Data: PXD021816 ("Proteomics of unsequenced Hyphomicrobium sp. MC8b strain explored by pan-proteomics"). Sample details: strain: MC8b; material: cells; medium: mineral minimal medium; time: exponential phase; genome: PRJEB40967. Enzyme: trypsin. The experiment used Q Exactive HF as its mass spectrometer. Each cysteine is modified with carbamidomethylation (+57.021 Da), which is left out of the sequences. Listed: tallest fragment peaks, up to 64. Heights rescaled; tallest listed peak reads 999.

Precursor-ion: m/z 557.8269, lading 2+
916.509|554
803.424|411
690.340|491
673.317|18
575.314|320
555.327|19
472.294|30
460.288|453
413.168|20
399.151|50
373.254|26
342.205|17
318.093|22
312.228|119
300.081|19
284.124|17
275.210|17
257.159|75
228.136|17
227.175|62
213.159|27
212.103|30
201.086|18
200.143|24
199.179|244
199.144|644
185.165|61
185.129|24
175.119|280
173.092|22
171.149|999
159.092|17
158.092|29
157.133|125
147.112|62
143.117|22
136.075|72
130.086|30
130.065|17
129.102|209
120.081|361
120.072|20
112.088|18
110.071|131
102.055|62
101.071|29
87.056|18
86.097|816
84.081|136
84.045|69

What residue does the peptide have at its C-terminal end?
R, arginine.

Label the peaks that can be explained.
* 175.119 = y1 +R
* 373.254 = y3 +VV
* 460.288 = y4 +S
* 575.314 = y5 +D
* 690.340 = y6 +D
* 803.424 = y7 +I
* 916.509 = y8 +L
* 199.144 = b2 +VV
* 312.228 = b3 +L
* 158.092 = y1-NH3
* 257.159 = y2-NH3
* 673.317 = y6-NH3
* 171.149 = a2
* 185.165 = int VL-CO
* 199.179 = int LI-CO
* 213.159 = int VL
* 227.175 = int LI
* 300.081 = int DDS-H2O
* 318.093 = int DDS
* 342.205 = int LID
* 86.097 = Imm-L/I
* 112.088 = Imm-R-NH3

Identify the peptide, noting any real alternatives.
#1 VVLIDDSVVR [99%]

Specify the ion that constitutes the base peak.
m/z 171.149, ion a2, the first 2 residues (VV), charge 1+, minus CO.

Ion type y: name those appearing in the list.
y1, y3, y4, y5, y6, y7 and y8.

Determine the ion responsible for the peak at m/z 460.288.
The signal at m/z 460.288 is annotated y4: the last 4 residues (SVVR), charge 1+.